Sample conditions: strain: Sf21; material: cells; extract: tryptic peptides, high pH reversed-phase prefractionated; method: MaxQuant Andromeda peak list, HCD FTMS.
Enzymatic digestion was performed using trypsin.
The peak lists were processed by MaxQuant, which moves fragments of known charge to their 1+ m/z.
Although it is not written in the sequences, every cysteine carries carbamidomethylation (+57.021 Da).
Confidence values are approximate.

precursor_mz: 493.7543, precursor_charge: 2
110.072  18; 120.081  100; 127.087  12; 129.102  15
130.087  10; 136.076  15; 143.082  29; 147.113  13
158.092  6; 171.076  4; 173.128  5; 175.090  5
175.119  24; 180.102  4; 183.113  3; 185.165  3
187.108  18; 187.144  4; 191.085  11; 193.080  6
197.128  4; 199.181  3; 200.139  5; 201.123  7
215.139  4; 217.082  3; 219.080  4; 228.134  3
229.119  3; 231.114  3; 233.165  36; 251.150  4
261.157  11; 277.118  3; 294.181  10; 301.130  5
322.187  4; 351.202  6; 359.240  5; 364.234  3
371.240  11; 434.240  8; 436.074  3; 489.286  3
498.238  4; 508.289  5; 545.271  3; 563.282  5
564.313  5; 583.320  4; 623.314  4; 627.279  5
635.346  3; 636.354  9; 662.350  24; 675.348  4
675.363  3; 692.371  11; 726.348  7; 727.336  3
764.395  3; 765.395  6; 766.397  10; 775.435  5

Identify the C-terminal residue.
Lysine, i.e. K.

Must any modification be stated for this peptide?
Yes: oxidation on M5.

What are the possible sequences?
FLVEM[Oxidation]GFK
Match probability: 99%
Next best: -

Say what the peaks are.
147.113 [y1], 294.181 [y2], 351.202 [y3], 498.238 [y4], 627.279 [y5], 726.348 [y6], 261.157 [b2], 129.102 [y1-H2O], 130.087 [y1-NH3], 434.240 [y4-CH4SO], 563.282 [y5-CH4SO], 662.350 [y6-CH4SO], 775.435 [y7-CH4SO], 233.165 [a2], 120.081 [F immonium]

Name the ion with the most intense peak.
The identity of the m/z 120.081 peak is F immonium: the immonium ion of phenylalanine.

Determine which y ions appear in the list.
y1, y2, y3, y4, y5 and y6.

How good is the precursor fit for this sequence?
The error is -0.2 ppm, given a calculated m/z of 493.7544.